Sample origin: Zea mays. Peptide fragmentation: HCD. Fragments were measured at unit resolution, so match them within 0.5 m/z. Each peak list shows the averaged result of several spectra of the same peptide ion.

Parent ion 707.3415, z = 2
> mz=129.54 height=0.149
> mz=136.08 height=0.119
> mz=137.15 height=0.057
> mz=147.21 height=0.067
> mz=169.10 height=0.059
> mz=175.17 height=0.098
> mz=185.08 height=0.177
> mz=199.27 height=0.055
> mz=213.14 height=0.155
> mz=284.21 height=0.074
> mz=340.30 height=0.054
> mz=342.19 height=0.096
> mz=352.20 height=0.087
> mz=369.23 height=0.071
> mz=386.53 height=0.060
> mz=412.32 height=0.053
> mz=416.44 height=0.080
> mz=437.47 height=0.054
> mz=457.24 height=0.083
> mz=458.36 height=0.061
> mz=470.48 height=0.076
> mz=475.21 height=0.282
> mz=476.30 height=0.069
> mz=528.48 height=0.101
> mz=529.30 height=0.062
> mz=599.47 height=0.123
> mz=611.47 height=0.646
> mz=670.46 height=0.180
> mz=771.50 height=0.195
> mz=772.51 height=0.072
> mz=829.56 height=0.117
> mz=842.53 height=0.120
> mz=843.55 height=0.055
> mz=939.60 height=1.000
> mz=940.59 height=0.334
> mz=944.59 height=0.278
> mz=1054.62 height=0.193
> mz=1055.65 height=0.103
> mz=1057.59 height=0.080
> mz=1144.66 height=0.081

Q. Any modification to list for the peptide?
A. Nope.

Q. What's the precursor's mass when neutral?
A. First m/z − 1.00728, then × 2: 1412.668 Da.

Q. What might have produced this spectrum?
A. {"DPFDPATAAAAGGPR": 0.99}

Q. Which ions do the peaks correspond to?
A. 939.60: y11, 940.59: y11 iso1, 475.21: b4, 771.50: y9, 1054.62: y12, 670.46: y8, 185.08: a2, 213.14: b2, 599.47: y7, 842.53: y10, 1055.65: y12 iso1, 528.48: y6, 175.17: y1, 342.19: b3-H2O, 457.24: b4-H2O or y5, 1057.59: a12, 470.48: y11++, 772.51: y9 iso1, 369.23: y4-NH3, 476.30: b4 iso1, 843.55: y10 iso1

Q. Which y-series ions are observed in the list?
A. y1, y6, y7, y8, y9, y10, y11 and y12.